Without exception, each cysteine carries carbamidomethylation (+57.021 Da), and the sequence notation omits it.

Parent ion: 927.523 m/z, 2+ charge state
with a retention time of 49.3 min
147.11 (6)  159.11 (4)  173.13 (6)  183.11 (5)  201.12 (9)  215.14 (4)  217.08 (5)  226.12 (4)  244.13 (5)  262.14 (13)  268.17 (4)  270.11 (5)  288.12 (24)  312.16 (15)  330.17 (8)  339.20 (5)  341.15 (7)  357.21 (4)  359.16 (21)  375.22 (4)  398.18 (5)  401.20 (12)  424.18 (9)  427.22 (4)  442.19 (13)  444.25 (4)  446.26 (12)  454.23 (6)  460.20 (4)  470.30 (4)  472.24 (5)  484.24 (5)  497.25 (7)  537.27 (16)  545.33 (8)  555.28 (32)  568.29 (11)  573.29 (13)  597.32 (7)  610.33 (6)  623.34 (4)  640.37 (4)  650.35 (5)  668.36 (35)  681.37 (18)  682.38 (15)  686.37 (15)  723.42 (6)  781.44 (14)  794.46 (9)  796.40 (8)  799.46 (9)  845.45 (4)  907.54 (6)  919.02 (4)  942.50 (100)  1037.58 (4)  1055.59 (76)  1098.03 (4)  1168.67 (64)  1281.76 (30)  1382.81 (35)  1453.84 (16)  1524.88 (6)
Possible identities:
#1 ISEAATLILPYHVAIDK (confidence 0.99)
Modified residues: none
Chemical formula: C86H140N20O25
Calculated monoisotopic mass: 1853.0299 Da
Matched intensity: 83%
Backbone bonds with an ion: 15 of 16
Source protein: Adenylosuccinate synthetase (purA, A0A1K0JQT4)
Measured neutral mass: 1853.031 Da
Fragment matches: 147.11 (y1), 173.13 (a2), 183.11 (b2-H2O), 201.12 (b2), 215.14 (int. TL), 217.08 (int. SE), 244.13 (y2-H2O), 262.14 (y2), 270.11 (int. SEA-H2O), 288.12 (int. SEA), 312.16 (b3-H2O), 330.17 (b3), 357.21 (y3-H2O), 359.16 (int. SEAA), 375.22 (y3), 398.18 (int. PYH), 401.20 (b4), 444.25 (a5), 446.26 (y4), 454.23 (b5-H2O), 472.24 (b5), 497.25 (int. PYHV), 545.33 (y5), 555.28 (b6-H2O), 568.29 (int. PYHVA), 573.29 (b6), 668.36 (b7-H2O), 681.37 (int. PYHVAI), 682.38 (y6), 686.37 (b7), 781.44 (b8-H2O), 799.46 (b8), 845.45 (y7), 919.02 (precursor-NH3 2+), 942.50 (y8), 1037.58 (y9-H2O), 1055.59 (y9), 1168.67 (y10), 1281.76 (y11), 1382.81 (y12), 1453.84 (y13), 1524.88 (y14)

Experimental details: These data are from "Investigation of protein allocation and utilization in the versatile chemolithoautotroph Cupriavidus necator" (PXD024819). Source species: Cupriavidus necator H16. Conditions of this sample: strain: H16 (DSM 428); genome: GCA_000009285.2; material: whole cells; setting: chemostat steady state; medium: minimal medium, ammonium limitation (fructose carbon source); dilution rate: 0.20 per hour. The proteins had been digested by trypsin. Measured on Q Exactive HF (HCD).